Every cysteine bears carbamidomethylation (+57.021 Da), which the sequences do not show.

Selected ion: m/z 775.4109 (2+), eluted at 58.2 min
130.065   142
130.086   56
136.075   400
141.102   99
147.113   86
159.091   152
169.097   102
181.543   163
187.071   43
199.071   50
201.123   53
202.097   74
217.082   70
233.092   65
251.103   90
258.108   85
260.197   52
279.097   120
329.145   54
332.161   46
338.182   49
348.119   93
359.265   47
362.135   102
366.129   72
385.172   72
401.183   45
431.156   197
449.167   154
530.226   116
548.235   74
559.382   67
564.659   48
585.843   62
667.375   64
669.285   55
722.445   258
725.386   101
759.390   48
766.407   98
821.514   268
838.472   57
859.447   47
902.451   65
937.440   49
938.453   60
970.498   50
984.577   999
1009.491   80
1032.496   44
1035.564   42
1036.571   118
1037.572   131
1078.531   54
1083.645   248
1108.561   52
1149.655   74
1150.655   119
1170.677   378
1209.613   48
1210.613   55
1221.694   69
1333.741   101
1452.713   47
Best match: ESYSVYVYK[+72.0211]VLK (confidence 75%); else another sequence or form (confidence 25%)
Peak annotations: y1 +K at 147.113 | y2 +L at 260.197 | y3 +V at 359.265 | y4 +K[+72.0211] at 559.382 | y5 +Y at 722.445 | y6 +V at 821.514 | y7 +Y at 984.577 | y8 +V at 1083.645 | y9 +S at 1170.677 | y9 2+ at 585.843 | y10 +Y at 1333.741 | y10 2+ at 667.375 | b2 +ES at 217.082 | y1-NH3 at 130.086 | b2-H2O at 199.071 | b3-H2O at 362.135 | b4-H2O at 449.167 | b5-H2O at 548.235 | precursor-H2O 2+ at 766.407 | int(SY-H2O) at 233.092 | int(SY) at 251.103 | Imm-Y at 136.075

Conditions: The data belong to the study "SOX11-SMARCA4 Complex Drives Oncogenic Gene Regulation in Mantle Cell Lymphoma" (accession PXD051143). The sample under study is from Homo sapiens. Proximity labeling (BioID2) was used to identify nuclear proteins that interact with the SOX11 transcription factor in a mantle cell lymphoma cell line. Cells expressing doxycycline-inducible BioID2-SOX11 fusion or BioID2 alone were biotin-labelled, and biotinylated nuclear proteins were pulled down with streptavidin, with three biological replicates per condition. The sample: strain: JVM2; material: nuclear protein extract; genotype: BioID2 only (control); treatment: doxycycline 0.1 ug/mL and biotin 50 uM; time: 24 h; extract: streptavidin pull-down of biotinylated proteins. Peptides were produced with trypsin as the protease. Acquired on Orbitrap Fusion Lumos with HCD.